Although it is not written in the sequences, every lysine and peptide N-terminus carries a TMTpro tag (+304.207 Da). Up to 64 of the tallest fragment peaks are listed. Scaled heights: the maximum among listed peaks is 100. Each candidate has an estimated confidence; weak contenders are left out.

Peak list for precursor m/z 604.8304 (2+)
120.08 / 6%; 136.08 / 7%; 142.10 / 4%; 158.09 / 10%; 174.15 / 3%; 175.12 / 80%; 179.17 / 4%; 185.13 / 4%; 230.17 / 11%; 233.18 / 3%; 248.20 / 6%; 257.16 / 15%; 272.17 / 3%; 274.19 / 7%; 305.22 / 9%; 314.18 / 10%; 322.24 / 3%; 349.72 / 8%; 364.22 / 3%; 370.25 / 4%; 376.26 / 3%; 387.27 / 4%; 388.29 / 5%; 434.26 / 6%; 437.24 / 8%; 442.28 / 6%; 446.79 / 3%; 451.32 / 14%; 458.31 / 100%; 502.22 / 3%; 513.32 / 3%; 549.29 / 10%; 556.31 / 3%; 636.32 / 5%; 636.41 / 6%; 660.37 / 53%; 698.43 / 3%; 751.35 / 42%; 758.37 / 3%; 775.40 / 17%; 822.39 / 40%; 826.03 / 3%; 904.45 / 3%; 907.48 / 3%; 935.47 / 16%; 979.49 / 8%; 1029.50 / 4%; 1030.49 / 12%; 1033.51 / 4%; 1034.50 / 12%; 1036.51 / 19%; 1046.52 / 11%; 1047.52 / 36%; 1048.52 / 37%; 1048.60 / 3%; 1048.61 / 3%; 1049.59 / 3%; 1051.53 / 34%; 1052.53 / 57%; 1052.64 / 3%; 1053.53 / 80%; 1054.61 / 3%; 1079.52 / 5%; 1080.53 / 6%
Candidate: EDSDALVR
Match confidence: 99%
Mods: only the fixed ones | Chemical formula: C44[13C]7H86N12[15N]2O19 | Error: +7.7 ppm | Intensity explained: 48% | Neutral mass: 1207.646 Da
Peak assignments:
m/z 458.31: y4
m/z 175.12: y1
m/z 660.37: y6
m/z 751.35: b4
m/z 822.39: b5
m/z 775.40: y7
m/z 935.47: b6
m/z 257.16: y2-NH3
m/z 158.09: y1-NH3
m/z 549.29: b2
m/z 305.22: intact tag
m/z 274.19: y2
m/z 434.26: b1
m/z 636.32: b3
m/z 387.27: y3
m/z 185.13: int AL
m/z 370.25: y3-NH3
m/z 907.48: a6
m/z 556.31: y5-NH3
m/z 758.37: y7-NH3

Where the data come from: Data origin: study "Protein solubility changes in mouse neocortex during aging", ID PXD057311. The biological material was derived from Mus musculus. Neocortex tissue fractions run on short gels, in-gel trypsin digestion, TMT 18-plex labelling, pooling, basic pH reverse phase fractionation, nano C18 LC-MS/MS (90 min gradient) in data-dependent HCD mode on an Orbitrap. Conditions of this sample: run type: fraction series; material: neocortex; fraction: basic pH fraction 20. Proteins were proteolysed with trypsin. Spectra were recorded on Orbitrap Exploris 480 using HCD fragmentation.